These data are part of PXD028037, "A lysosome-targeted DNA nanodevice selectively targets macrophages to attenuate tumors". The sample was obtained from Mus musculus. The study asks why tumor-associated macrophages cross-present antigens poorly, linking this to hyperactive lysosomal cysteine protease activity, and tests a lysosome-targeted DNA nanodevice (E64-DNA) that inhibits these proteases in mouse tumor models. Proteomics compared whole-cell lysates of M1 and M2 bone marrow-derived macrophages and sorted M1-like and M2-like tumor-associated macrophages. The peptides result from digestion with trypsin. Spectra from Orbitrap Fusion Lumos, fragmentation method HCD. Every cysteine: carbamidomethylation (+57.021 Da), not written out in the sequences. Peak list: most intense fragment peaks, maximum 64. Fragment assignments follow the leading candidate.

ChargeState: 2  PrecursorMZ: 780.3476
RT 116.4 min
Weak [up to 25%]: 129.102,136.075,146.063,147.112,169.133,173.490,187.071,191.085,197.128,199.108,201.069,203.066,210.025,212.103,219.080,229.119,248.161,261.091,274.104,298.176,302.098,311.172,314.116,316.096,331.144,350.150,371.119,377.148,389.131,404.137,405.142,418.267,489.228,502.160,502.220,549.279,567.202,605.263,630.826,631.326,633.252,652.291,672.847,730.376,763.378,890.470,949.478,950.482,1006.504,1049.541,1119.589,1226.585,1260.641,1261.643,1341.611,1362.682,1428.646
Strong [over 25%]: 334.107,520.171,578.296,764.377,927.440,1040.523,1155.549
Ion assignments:
y7: 927.440
y6: 764.377
y5: 578.296
b3: 334.107
y8: 1040.523
y9: 1155.549
b5: 520.171
a2: 191.085
y4: 418.267
SDAD internal: 389.131
b3-H2O: 316.096
y2: 248.161
b2: 219.080
DAD internal: 302.098
y11: 1341.611
y12: 1428.646
SDA internal: 274.104
y10: 1226.585
y1: 147.112
CGI internal: 331.144
b6: 633.252
SD internal: 203.066
immonium Y: 136.075
b4: 405.142
b5-H2O: 502.160
y1-H2O: 129.102
DA internal: 187.071
a6: 605.263
DI internal: 229.119
a4: 377.148
WCG internal: 404.137
YW internal: 350.150
b2-H2O: 201.069
YWCG internal: 567.202
Putative peptide: MSDADIYWCGITK, probability 0.99
Chemical formula: C68H102N16O22S2
Mass error: +0.7 ppm
Explained intensity: 67%
Backbone bonds with an ion: 11 of 12
Neutral mass: 1558.681 Da
Residues whose order the peaks leave open: G10-I11
Probably co-isolated: VPTPNVSVVDLTCR/2 at m/z 778.91, with b2 197.128, b3 298.176, y4 549.279, y6 763.378, y8 949.478